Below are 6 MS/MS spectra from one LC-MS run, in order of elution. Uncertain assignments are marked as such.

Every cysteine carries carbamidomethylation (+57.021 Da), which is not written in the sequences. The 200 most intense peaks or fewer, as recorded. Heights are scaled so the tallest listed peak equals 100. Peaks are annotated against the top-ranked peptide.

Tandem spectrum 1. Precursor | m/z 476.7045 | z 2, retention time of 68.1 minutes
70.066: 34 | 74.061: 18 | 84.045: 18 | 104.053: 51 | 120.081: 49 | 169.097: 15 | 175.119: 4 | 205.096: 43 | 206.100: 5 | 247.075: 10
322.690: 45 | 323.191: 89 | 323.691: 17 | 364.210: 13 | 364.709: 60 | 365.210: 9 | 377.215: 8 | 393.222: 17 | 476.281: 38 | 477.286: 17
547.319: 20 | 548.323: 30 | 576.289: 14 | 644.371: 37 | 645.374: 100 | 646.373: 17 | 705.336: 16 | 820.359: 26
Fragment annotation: 175.119 (y1+ +R), 576.289 (y4+ +WNT), 705.336 (y5+ +E), 820.359 (y6+ +D), 247.075 (b2+ +MD), 74.061 (T immonium), 84.045 (E-H2O immonium), 104.053 (M immonium)
Interpretation: MDEWNTR via the M+1 peak
Probability: 85%
Also possible: anything else, 15%

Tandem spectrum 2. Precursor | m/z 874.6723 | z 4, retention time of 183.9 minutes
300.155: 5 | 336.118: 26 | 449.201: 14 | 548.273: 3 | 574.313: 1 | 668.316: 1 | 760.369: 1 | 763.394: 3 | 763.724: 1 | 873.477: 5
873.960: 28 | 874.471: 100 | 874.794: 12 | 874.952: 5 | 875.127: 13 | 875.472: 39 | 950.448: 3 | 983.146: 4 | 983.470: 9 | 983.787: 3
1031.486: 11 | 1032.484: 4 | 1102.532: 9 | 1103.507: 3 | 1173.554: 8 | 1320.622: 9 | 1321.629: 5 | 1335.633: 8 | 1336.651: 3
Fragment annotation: 574.313 (y4+), 760.369 (y6+ +AD), 1031.486 (y9+ +GDV), 1102.532 (y10+ +A), 1173.554 (y11+ +A), 1320.622 (y12+ +F), 983.146 (y29+++), 336.118 (b3+ +DGY), 449.201 (b4+ +L), 548.273 (b5+ +V), 1032.484 (y9+ M+1), 1321.629 (y12+ M+1)
Interpretation: DGYLVVN(+0.98)GGREGNATATNVEGVFAAGDVADHVYR via the M+1 peak
Probability: 45%
Also possible: DGYLVVNGGREGNATATNVEGVFAAGDVADHVYR via the M+2 peak, 25%; DGYLVVNGGREGNATATN(+0.98)VEGVFAAGDVADHVYR via the M+1 peak, 10%; DGYLVVNGGREGN(+0.98)ATATNVEGVFAAGDVADHVYR via the M+1 peak, 10%

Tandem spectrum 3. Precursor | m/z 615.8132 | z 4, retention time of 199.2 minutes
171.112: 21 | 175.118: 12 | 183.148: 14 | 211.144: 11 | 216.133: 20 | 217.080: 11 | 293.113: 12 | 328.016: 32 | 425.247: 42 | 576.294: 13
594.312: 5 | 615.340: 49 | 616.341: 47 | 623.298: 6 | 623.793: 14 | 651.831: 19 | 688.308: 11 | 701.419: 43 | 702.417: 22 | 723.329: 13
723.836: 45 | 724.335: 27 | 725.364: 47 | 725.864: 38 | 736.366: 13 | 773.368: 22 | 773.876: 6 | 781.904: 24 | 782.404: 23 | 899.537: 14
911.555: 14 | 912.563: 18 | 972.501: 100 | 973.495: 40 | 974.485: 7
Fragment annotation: 576.294 (y5+), 972.501 (y9+), 594.312 (y11++ +SK), 651.831 (y12++ +D), 725.364 (y13++ +F), 781.904 (y14++ +L), 171.112 (b2+ +GL), 725.864 (y13++ M+1), 782.404 (y14++ M+1)
Interpretation: GLSAYEYILFDSKPDIATAEQK via the M+1 peak
Probability: 90%

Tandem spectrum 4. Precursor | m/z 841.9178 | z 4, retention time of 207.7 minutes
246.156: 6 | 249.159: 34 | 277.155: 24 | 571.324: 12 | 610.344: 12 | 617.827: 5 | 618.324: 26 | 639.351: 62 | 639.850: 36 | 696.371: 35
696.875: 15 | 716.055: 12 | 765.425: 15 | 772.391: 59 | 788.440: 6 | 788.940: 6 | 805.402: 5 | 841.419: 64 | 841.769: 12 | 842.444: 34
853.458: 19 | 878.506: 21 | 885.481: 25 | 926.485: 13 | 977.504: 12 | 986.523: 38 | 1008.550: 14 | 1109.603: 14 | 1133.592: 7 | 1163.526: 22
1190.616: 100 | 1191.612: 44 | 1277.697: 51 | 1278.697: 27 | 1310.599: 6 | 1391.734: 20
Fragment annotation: 610.344 (y5+), 1008.550 (y9+), 1109.603 (y10+ +T), 1277.697 (y12+ +PA), 639.351 (y12++), 1391.734 (y13+ +N), 696.371 (y13++), 788.440 (y15++ +AI), 926.485 (y17++ +FE), 277.155 (b2+ +LY), 249.159 (a2+), 639.850 (y12++ M+1), 696.875 (y13++ M+1), 788.940 (y15++ M+1), 1278.697 (y12+ M+1)
Interpretation: LYIDGAYVDAGSDATFEAINPATGEVLAHVQR via the M+1 peak
Probability: 90%

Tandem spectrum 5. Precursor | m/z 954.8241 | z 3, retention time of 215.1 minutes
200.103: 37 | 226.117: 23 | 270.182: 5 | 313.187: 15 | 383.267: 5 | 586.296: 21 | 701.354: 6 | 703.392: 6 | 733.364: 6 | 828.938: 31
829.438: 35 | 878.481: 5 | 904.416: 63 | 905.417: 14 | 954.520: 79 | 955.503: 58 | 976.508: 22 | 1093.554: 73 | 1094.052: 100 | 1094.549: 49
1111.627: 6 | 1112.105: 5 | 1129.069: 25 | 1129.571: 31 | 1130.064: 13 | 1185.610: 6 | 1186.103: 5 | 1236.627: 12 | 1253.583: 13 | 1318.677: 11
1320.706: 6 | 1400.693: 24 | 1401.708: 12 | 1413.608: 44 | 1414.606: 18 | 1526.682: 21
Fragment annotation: 703.392 (y6+), 976.508 (y9+ +TTA), 1093.554 (y21++), 1129.069 (y22++ +A), 1185.610 (y23++ +L), 1400.693 (b14+), 226.117 (b3-H2O+), 1094.052 (y21++ M+1), 1094.549 (y21++ M+2), 1129.571 (y22++ M+1), 1130.064 (y22++ M+2), 1186.103 (y23++ M+1), 1401.708 (b14+ M+1)
Interpretation: ATAFTLAPQGFSHAEAATLTTAGLTAWR via the M+1 peak
Probability: 60%
Also possible: anything else, 40%

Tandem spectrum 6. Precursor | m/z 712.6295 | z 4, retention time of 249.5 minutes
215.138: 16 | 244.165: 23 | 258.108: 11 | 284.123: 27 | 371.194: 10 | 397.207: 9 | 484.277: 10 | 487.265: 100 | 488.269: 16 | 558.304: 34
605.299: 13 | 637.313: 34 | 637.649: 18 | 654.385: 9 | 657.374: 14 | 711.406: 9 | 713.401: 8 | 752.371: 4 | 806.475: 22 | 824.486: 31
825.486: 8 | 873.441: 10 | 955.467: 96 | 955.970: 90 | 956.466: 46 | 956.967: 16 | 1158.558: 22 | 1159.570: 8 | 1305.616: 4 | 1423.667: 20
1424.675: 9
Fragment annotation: 487.265 (y4+), 558.304 (y5+ +A), 657.374 (y6+ +V), 873.441 (y8+ +SE), 1158.558 (y11+ +GPM), 1305.616 (y12+ +F), 955.467 (y17++), 637.313 (y17+++), 258.108 (b3+ +AGE), 371.194 (b4+ +L), 484.277 (b5+ +L), 654.385 (b7+ +LG), 824.486 (b9+ +LG), 806.475 (b9-H2O+), 397.207 (EVAP internal), 752.371 (PLEQHF internal), 488.269 (y4+ M+1), 637.649 (y17+++ M+1), 825.486 (b9+ M+1), 955.970 (y17++ M+1), 956.466 (y17++ M+2), 956.967 (y17++ M+3), 1159.570 (y11+ M+1)
Interpretation: AGELLLGLGIPLEQHFGPMSEVAPGWK via the M+1 peak
Probability: 90%

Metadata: Source species: Pseudomonas putida KT2440. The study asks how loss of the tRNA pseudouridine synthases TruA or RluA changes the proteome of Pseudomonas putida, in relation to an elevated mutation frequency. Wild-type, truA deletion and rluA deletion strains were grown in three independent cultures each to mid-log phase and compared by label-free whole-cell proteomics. Sample details: strain: PaW85 (KT2440 isogenic); material: whole cells; genotype: truA deletion; medium: M9 glucose + casamino acids; time: mid-log phase. Digestion: trypsin. MS instrument: LTQ Orbitrap XL.